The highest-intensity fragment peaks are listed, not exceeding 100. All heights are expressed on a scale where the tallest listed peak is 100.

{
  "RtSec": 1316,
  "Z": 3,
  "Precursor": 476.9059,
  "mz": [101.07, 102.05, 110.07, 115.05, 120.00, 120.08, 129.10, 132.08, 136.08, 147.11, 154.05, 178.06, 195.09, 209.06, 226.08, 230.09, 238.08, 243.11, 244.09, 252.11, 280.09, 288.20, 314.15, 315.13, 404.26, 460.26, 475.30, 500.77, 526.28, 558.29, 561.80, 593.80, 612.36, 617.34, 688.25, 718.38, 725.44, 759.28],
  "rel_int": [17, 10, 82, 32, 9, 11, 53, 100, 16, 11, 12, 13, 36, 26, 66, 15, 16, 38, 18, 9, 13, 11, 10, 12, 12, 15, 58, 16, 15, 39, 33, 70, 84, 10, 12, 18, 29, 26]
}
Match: NQADQM(+15.99)IHATRK
Chance of being right: 0.99
Lower-ranked matches: none found
Elemental formula: C57H97N21O20S
Share of listed intensity explained: 62%
Bonds covered: 8 of 11
Neutral mass: 1427.696 Da
Stretches of unproven order: N1-Q2, Q5-M6, T10-R11
Peak labels: 101.07 [Q immonium]; 110.07 [H immonium]; 129.10 [y1-H2O]; 147.11 [y1]; 226.08 [b2-NH3]; 243.11 [b2]; 244.09 [internal DQ]; 314.15 [b3]; 315.13 [internal QAD]; 404.26 [y3]; 475.30 [y4]; 500.77 [y8++]; 526.28 [y9-CH4SO++]; 558.29 [y9++]; 561.80 [y10-CH4SO++]; 593.80 [y10++]; 612.36 [y5]; 725.44 [y6]

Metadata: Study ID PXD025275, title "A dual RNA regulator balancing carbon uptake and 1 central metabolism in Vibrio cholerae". In terms of species, the sample is from Vibrio cholerae O1 biovar El Tor str. N16961. Recorded for this sample: material: cell lysate immunoprecipitate; genotype: wild type with SPA-tagged vcdP over-expression plasmid; treatment: anti-FLAG pull-down; medium: LB; time: mid-log phase. Proteolytic enzyme: trypsin. Which instrument and fragmentation? Q Exactive Plus and HCD.